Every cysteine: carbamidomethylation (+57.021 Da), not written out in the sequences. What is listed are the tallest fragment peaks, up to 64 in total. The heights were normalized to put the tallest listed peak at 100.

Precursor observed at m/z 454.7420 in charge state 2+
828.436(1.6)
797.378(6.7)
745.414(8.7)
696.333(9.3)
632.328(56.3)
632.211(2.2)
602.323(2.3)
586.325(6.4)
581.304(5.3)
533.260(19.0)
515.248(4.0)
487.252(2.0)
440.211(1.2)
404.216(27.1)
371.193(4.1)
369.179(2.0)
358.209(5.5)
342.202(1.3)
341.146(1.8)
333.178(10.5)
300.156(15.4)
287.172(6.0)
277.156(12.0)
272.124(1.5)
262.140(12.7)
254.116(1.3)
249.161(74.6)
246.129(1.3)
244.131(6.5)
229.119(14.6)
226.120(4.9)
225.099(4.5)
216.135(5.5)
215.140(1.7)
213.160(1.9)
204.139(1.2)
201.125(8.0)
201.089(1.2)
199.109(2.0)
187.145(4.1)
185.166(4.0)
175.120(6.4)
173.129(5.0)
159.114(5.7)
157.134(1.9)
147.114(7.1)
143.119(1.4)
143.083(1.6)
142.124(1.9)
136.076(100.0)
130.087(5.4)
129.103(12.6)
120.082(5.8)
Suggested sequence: YIVEAAS[Formyl]K - good
Modifications: formylation on S7 | Explained intensity: 80% | Bonds covered: 7 of 7 | Residues whose order the peaks leave open: none
Annotation:
828.436(1.6) [?]
797.378(6.7) [?]
745.414(8.7) [y7]
696.333(9.3) [?]
632.328(56.3) [y6]
632.211(2.2) [?]
602.323(2.3) [?]
586.325(6.4) [?]
581.304(5.3) [?]
533.260(19.0) [y5]
515.248(4.0) [y5-H2O]
487.252(2.0) [b4-H2O]
440.211(1.2) [?]
404.216(27.1) [y4]
371.193(4.1) [int. VEAA]
369.179(2.0) [?]
358.209(5.5) [?]
342.202(1.3) [int. IVE]
341.146(1.8) [?]
333.178(10.5) [y3]
300.156(15.4) [int. VEA]
287.172(6.0) [?]
277.156(12.0) [b2]
272.124(1.5) [int. EAA]
262.140(12.7) [y2]
254.116(1.3) [int. EAA-H2O]
249.161(74.6) [a2]
246.129(1.3) [?]
244.131(6.5) [y2-H2O]
229.119(14.6) [int. VE]
226.120(4.9) [?]
225.099(4.5) [?]
216.135(5.5) [?]
215.140(1.7) [?]
213.160(1.9) [int. IV]
204.139(1.2) [?]
201.125(8.0) [int. VE-CO]
201.089(1.2) [int. EA]
199.109(2.0) [?]
187.145(4.1) [?]
185.166(4.0) [int. IV-CO]
175.120(6.4) [?]
173.129(5.0) [?]
159.114(5.7) [?]
157.134(1.9) [?]
147.114(7.1) [y1]
143.119(1.4) [?]
143.083(1.6) [int. AA]
142.124(1.9) [?]
136.076(100.0) [Y immonium]
130.087(5.4) [y1-NH3]
129.103(12.6) [y1-H2O]
120.082(5.8) [?]

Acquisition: The sample material stems from Arabidopsis thaliana. Conditions of this sample: strain: Col-0; genotype: wild type; material: seedlings (cotyledons); treatment: lincomycin; time: 6 days after sowing; extract: soluble protein fraction. The enzyme used for digestion was trypsin. The instrument was Q Exactive.